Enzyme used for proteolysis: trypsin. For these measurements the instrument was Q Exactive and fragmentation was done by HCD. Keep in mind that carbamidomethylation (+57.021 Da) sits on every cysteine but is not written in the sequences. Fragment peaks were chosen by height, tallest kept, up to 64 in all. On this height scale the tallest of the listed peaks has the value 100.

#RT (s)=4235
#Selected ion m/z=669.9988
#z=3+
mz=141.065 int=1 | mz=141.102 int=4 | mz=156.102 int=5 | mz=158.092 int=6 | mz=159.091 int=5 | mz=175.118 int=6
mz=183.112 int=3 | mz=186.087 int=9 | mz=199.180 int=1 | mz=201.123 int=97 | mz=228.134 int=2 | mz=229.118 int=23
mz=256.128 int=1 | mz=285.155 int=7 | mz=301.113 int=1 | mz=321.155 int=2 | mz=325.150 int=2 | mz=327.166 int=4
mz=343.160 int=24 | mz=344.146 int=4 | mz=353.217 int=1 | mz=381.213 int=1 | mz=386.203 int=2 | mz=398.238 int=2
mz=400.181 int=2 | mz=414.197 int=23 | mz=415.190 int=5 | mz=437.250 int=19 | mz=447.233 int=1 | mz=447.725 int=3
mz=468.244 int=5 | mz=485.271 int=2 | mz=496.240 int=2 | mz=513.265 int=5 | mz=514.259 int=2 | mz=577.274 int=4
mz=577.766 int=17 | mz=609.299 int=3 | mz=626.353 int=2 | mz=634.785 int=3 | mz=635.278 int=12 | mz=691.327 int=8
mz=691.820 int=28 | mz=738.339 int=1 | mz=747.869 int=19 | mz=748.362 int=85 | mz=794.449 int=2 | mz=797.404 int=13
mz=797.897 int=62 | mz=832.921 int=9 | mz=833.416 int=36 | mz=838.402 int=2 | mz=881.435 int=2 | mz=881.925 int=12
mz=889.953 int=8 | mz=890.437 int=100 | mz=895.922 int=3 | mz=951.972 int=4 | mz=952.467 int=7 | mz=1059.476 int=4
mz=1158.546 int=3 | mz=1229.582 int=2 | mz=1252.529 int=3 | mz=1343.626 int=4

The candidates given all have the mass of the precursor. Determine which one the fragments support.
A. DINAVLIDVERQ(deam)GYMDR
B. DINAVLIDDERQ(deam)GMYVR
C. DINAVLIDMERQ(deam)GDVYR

Choose C, DINAVLIDMERQ(deam)GDVYR. Matched b and y ions by option: 13 for A, 14 for B and 17 for C.

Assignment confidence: 98%
Interpreted peaks: y15^2+ at 890.437, a2 at 201.123, y12^2+ at 748.362, y13^2+ at 797.897, y14^2+ at 833.416, y11^2+ at 691.820, b3 at 343.160, b2 at 229.118, b4 at 414.197, y3 at 437.250, y9^2+ at 577.766, y10^2+ at 635.278, y15-NH3^2+ at 881.925, internal NA at 186.087, internal NAV at 285.155, y1 at 175.118, y1-NH3 at 158.092, b5 at 513.265, internal ERQ(deam) at 415.190, y7^2+ at 447.725, y10-NH3 at 1252.529, y5 at 609.299, a4 at 386.203, y15-H2O^2+ at 881.435, internal INAV at 398.238, b5-NH3 at 496.240, internal IN at 228.134, b3-H2O at 325.150, a5 at 485.271, b6 at 626.353, y2-NH3 at 321.155, y6 at 738.339